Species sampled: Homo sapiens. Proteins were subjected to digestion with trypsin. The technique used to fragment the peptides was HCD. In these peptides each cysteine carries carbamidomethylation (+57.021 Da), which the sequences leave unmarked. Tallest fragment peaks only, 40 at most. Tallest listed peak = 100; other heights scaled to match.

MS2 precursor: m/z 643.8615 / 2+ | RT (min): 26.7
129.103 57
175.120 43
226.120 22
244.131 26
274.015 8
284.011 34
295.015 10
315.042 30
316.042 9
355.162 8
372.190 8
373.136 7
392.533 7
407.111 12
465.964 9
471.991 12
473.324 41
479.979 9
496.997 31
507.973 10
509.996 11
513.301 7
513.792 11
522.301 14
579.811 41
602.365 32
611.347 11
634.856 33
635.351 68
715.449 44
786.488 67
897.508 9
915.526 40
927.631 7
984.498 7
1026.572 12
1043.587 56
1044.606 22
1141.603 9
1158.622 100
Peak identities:
175.120: y1
226.120: b2-H2O
244.131: b2
355.162: b3-NH3
372.190: b3
373.136: int. DQE
473.324: y4
513.301: y9-H2O 2+
513.792: y9-NH3 2+
522.301: y9 2+
579.811: y10 2+
602.365: y5
634.856: parent-H2O 2+
635.351: parent-NH3 2+
715.449: y6
786.488: y7
897.508: y8-H2O
915.526: y8
984.498: b9
1026.572: y9-NH3
1043.587: y9
1141.603: y10-NH3
1158.622: y10
Possible sequences:
1. KDQEALEAVKR (99%)
Calculated mass: 1285.6990 Da; Precursor error: +7.3 ppm; Cleavages seen: 9 of 10; Protein: Structural maintenance of chromosomes protein 2 (SMC2, O95347); Location: 446-456; Organism: Homo sapiens; Order not fixed by the main ion series: A8-V9